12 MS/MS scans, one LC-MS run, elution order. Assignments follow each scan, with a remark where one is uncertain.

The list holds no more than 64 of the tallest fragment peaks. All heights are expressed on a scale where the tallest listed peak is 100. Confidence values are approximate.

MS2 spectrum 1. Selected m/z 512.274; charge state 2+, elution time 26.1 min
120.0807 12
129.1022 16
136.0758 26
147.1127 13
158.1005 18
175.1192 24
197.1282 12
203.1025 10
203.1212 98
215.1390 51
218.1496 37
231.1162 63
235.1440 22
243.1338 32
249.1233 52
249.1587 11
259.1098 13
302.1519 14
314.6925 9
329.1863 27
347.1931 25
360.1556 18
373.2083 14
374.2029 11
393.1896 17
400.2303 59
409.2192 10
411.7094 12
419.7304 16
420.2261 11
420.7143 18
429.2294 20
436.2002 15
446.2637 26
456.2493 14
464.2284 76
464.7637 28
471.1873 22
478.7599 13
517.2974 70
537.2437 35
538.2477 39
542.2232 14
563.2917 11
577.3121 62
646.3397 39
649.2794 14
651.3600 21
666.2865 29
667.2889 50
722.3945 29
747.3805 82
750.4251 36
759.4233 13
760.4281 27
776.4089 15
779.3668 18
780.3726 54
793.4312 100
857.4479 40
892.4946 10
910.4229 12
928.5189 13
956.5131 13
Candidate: MVAAAK[Carbamyl]YAR
Reliability: high
Calculated monoisotopic mass: 1022.5331 Da | Share of listed intensity explained: 23% | From protein: ATP synthase F(1) complex subunit gamma, mitochondrial (Atp5f1c, Q91VR2) | Location: 50-58 | Organism: Mus musculus | Residues the ladder does not order: A5-K6, Y7-A8
Peak identities: 136.0758 imm. Y, 175.1192 y1, 203.1212 a2, 231.1162 b2, 302.1519 b3, 409.2192 y3, 563.2917 y4-NH3, 651.3600 y5, 722.3945 y6, 776.4089 y7-NH3, 793.4312 y7, 892.4946 y8

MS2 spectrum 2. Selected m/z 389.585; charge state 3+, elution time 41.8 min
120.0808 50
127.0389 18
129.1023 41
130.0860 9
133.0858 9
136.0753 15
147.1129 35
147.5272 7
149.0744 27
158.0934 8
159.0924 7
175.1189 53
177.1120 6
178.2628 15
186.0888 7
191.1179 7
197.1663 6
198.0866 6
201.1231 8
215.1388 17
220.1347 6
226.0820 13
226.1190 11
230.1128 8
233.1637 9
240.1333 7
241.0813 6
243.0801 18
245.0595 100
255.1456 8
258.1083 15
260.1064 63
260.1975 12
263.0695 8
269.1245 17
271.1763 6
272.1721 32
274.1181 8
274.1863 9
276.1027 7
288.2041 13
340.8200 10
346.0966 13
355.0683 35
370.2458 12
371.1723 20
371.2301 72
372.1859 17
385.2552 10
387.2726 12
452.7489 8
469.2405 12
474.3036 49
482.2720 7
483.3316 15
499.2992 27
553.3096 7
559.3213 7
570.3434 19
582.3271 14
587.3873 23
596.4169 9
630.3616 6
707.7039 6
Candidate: KQLLLANIPR picked at isotope +1
Reliability: very high
Calculated monoisotopic mass: 1164.7343 Da | Share of listed intensity explained: 25% | From protein: 11-beta-hydroxysteroid dehydrogenase type 2 (Hsd11b2, P51661) | Location: 280-289 | Organism: Mus musculus | Residues the ladder does not order: K1-L3
Peak identities: 120.0808 b2-H2O^2+, 158.0934 y1-NH3, 175.1189 y1, 177.1120 b3-NH3^2+, 233.1637 b4-H2O^2+, 240.1333 b2-NH3, 255.1456 y2-NH3, 272.1721 y2, 370.2458 b3, 385.2552 y3, 482.2720 y4-NH3, 483.3316 b4, 499.2992 y4, 553.3096 y5-NH3, 570.3434 y5, 596.4169 b5

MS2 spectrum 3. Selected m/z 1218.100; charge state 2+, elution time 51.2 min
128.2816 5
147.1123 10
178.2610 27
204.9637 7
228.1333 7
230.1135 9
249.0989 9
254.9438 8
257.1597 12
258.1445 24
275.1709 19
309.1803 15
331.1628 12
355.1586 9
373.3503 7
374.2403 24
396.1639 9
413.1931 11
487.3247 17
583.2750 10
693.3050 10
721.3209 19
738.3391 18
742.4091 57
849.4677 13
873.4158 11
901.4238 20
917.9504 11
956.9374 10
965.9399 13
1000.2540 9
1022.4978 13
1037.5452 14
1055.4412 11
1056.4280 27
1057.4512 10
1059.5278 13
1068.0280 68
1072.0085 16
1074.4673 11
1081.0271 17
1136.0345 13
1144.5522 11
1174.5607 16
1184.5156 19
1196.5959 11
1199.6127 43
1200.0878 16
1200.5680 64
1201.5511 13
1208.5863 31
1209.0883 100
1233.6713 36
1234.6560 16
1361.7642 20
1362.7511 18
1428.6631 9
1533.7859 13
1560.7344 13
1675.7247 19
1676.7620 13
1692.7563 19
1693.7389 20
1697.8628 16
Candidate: QTLEEHYGDKPVGMGGTFIVQK picked at isotope +1
Reliability: high
Calculated monoisotopic mass: 2433.1998 Da | Share of listed intensity explained: 42% | Residues the ladder does not order: Q1-T2, L3-H6, G8-D9, P11-V12, G13-F18
Peak identities: 147.1123 y1, 228.1333 int VQ, 230.1135 b2, 257.1597 y2-H2O, 258.1445 y2-NH3, 275.1709 y2, 374.2403 y3, 487.3247 y4, 583.2750 b5-H2O, 721.3209 b6-NH3, 738.3391 b6, 965.9399 b18-NH3^2+, 1037.5452 y10, 1055.4412 b9-H2O, 1056.4280 b9-NH3, 1072.0085 b20-NH3^2+, 1136.0345 b21-NH3^2+, 1144.5522 b21^2+, 1184.5156 b10-NH3, 1201.5511 b10, 1208.5863 precursor-H2O^2+, 1209.0883 precursor-NH3^2+, 1233.6713 y12, 1361.7642 y13, 1533.7859 y15

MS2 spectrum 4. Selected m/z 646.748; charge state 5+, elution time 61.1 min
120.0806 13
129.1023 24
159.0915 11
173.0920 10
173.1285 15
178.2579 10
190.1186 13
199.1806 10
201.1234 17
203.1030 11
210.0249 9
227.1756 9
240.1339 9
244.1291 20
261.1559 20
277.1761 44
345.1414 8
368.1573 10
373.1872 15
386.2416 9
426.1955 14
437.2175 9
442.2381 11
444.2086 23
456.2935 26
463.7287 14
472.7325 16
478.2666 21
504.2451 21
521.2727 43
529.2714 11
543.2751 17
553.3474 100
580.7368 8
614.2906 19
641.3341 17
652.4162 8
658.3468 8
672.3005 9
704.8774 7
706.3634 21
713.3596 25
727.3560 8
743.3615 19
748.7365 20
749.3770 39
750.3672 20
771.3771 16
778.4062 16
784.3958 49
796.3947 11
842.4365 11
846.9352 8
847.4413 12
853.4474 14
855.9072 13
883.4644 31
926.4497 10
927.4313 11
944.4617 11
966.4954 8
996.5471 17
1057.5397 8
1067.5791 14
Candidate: TGKVTLEYRPVIDKTLNEADC[Carbamidomethyl]ATVPPAIR picked at isotope +2
Reliability: low
Peak identities: 277.1761 y5^2+, 386.2416 b4, 456.2935 y4, 553.3474 y5, 652.4162 y6, 748.7365 b20^3+

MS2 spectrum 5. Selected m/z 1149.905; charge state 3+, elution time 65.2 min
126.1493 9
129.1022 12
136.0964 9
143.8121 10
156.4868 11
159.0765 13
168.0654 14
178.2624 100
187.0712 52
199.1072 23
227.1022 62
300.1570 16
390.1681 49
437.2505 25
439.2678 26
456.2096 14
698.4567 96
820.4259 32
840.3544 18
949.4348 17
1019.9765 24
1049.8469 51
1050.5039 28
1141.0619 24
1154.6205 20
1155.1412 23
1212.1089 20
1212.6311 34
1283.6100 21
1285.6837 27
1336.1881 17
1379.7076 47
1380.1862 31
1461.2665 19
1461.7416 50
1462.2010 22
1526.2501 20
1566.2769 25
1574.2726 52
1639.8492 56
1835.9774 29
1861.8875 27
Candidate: DALPEYSTFDVNMKPVPQEAC[Carbamidomethyl]QEVPVNKLK picked at isotope +1
Reliability: high
Calculated monoisotopic mass: 3445.6898 Da | Share of listed intensity explained: 44% | From protein: Large ribosomal subunit protein bL19m (Mrpl19, Q9D338) | Location: 192-221 | Organism: Mus musculus | Residues the ladder does not order: D1-A2, P4-Y6, T8-F9, V11-K14, P15-V16, P17-E19, A20-V24, P25-K30
Peak identities: 129.1022 y1-H2O, 159.0765 a2, 187.0712 b2, 300.1570 b3, 390.1681 int PEY, 439.2678 int PVNK, 698.4567 y6, 820.4259 y14^2+, 1154.6205 y20^2+, 1212.1089 y21^2+, 1285.6837 y11, 1336.1881 y23^2+, 1379.7076 y24^2+, 1574.2726 y27^2+, 1639.8492 y14, 1835.9774 y16

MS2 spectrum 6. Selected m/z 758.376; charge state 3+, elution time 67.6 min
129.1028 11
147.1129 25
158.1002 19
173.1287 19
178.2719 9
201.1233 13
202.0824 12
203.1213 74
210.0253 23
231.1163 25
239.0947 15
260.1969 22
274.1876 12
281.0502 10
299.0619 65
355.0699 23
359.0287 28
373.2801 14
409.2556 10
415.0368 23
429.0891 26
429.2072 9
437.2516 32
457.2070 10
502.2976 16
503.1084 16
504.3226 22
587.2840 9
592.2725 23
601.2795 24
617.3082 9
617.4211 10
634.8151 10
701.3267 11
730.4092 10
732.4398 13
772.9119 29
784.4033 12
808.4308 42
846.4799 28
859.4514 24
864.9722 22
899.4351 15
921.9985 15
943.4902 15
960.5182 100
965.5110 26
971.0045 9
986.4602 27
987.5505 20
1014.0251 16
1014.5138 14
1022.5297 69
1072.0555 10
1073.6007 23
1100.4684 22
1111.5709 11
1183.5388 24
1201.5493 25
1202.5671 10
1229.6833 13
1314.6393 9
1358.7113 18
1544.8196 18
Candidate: M[Oxidation]VN[Ammonia-loss]SNLASVEELKEIDVEVR
Reliability: very low
Peak identities: 274.1876 y2, 502.2976 y4, 730.4092 y6, 772.9119 y13^2+, 808.4308 y14^2+, 859.4514 y7, 864.9722 y15^2+, 921.9985 y16^2+, 965.5110 y17^2+, 987.5505 y8, 1014.0251 y18^2+, 1229.6833 y10, 1358.7113 y11, 1544.8196 y13

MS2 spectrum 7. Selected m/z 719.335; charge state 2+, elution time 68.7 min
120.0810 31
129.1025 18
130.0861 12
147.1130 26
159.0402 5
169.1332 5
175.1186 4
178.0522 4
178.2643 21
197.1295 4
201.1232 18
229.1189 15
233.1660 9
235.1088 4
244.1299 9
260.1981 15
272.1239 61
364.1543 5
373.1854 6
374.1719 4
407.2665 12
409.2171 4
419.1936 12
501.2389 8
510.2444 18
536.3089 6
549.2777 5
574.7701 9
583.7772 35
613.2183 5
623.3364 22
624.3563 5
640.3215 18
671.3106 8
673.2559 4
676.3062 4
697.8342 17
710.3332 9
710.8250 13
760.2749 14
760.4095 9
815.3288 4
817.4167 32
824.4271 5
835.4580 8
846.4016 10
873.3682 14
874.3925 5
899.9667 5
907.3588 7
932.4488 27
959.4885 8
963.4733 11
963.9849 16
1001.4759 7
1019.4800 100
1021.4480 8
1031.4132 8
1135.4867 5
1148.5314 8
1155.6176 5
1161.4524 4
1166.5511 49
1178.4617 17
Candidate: [Carbamyl]-DLFSDGHSEFLK
Reliability: high
Calculated monoisotopic mass: 1436.6572 Da | Share of listed intensity explained: 67% | From protein: Protein disulfide-isomerase A3 (Pdia3, P27773) | Location: 162-173 | Organism: Mus musculus | Residues the ladder does not order: none
Peak identities: 120.0810 imm. F, 129.1025 y1-H2O, 130.0861 y1-NH3, 147.1130 y1, 159.0402 b1, 235.1088 int FS, 244.1299 a2, 260.1981 y2, 272.1239 b2, 407.2665 y3, 409.2171 y7^2+, 419.1936 b3, 501.2389 y9-H2O^2+, 510.2444 y9^2+, 536.3089 y4, 574.7701 y10-H2O^2+, 583.7772 y10^2+, 623.3364 y5, 640.3215 y11^2+, 710.3332 precursor-H2O^2+, 710.8250 precursor-NH3^2+, 760.4095 y6, 815.3288 b7, 817.4167 y7, 932.4488 y8, 1001.4759 y9-H2O, 1019.4800 y9, 1031.4132 b9, 1148.5314 y10-H2O, 1166.5511 y10

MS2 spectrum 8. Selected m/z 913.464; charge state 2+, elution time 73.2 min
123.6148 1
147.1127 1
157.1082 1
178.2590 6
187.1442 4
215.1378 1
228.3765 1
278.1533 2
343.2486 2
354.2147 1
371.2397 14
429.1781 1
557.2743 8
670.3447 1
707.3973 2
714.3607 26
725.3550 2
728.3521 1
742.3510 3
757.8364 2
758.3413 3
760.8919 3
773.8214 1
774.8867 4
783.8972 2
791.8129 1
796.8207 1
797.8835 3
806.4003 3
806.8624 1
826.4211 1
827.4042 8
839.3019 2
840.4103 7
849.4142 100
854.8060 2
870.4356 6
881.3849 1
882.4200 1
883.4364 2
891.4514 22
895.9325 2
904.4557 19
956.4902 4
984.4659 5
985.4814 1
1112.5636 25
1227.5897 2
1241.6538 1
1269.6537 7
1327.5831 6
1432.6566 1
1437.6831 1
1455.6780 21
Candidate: unassigned

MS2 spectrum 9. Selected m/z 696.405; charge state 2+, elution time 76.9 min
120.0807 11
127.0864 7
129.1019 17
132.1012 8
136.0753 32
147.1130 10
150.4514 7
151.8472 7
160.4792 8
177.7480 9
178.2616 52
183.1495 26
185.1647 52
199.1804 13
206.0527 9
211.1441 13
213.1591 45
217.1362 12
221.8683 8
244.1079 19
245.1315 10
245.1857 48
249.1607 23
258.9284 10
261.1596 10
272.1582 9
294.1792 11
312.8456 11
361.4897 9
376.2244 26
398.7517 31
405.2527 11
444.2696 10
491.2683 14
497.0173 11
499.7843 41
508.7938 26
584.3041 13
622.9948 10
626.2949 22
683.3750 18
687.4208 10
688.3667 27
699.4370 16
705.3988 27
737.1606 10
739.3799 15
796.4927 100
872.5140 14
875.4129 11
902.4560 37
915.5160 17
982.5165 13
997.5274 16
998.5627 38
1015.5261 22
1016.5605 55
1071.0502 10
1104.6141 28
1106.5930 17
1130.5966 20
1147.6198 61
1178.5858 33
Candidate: KYLEK[Carbamyl]PITMLL
Reliability: high
Calculated monoisotopic mass: 1390.7894 Da | Share of listed intensity explained: 33% | From protein: Dihydrolipoyllysine-residue acetyltransferase component of pyruvate dehydrogenase complex, mitochondrial (Dlat, Q8BMF4) | Location: 632-642 | Organism: Mus musculus | Residues the ladder does not order: K1-L3, E4-K5, P6-I7
Peak identities: 132.1012 y1, 136.0753 imm. Y, 245.1857 y2, 376.2244 y3, 405.2527 b3, 499.7843 b8-H2O^2+, 508.7938 b8^2+, 687.4208 y6, 688.3667 b5-NH3, 705.3988 b5, 915.5160 b7, 998.5627 b8-H2O, 1016.5605 b8, 1130.5966 b9-NH3, 1147.6198 b9

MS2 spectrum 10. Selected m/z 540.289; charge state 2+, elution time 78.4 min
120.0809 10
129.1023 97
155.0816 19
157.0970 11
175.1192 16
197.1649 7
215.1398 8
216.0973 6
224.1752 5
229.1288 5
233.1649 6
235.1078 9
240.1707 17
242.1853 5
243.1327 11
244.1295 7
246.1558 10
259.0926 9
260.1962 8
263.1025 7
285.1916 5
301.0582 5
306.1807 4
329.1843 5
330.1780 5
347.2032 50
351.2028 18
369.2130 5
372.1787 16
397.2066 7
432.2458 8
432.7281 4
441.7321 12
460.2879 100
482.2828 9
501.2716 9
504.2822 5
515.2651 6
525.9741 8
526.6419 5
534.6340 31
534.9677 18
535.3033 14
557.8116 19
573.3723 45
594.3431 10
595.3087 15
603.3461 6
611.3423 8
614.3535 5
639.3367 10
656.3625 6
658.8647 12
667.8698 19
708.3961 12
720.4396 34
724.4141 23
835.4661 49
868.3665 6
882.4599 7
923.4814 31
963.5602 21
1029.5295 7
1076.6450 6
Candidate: [Carbamyl]-ISQLYGDLK
Reliability: moderate
Peak identities: 129.1023 a1, 157.0970 b1, 242.1853 y2-H2O, 244.1295 b2, 260.1962 y2, 432.2458 y4, 595.3087 y5, 708.3961 y6, 923.4814 y8

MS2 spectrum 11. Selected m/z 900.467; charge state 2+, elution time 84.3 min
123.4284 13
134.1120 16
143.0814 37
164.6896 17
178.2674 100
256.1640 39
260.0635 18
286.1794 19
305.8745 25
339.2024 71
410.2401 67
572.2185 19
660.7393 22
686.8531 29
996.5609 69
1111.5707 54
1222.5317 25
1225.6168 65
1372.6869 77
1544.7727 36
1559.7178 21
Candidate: [Carbamyl]-VITAFNDGLNHLDSLK
Reliability: very low
Peak identities: 143.0814 b1, 256.1640 b2, 339.2024 b3-H2O, 410.2401 b4-H2O, 686.8531 y12^2+, 996.5609 y9, 1111.5707 y10, 1225.6168 b11, 1372.6869 y12, 1544.7727 y14

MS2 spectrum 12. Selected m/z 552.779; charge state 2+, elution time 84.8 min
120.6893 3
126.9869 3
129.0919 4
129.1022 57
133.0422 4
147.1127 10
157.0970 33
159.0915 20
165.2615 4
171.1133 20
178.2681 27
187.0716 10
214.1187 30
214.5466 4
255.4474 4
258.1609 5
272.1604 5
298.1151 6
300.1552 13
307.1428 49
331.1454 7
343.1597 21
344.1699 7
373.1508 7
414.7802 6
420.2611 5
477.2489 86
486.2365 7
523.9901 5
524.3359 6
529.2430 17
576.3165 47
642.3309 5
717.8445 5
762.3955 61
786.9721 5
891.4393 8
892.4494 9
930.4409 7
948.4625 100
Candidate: [Carbamyl]-LGEWVGLC[Carbamidomethyl]K
Reliability: high
Calculated monoisotopic mass: 1103.5434 Da | Share of listed intensity explained: 81% | From protein: Small ribosomal subunit protein eS12 (Rps12, P63323) | Location: 85-93 | Organism: Mus musculus | Residues the ladder does not order: G6-L7
Peak identities: 129.1022 a1, 133.0422 imm. C(cam), 147.1127 y1, 157.0970 b1, 159.0915 imm. W, 171.1133 int GL, 187.0716 int GE, 214.1187 b2, 307.1428 y2, 331.1454 int GLC[Carbamidomethyl], 343.1597 b3, 373.1508 int GEW, 477.2489 y4, 529.2430 b4, 576.3165 y5, 762.3955 y6, 891.4393 y7, 930.4409 y8-H2O, 948.4625 y8

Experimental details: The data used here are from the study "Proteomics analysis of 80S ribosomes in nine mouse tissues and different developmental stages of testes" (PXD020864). The sample originates from Mus musculus. Sample details: material: kidney; time: adult; extract: 80S ribosome (monosome) proteins. The digesting enzyme was trypsin. Instrument = Orbitrap Fusion Lumos; fragmentation = HCD.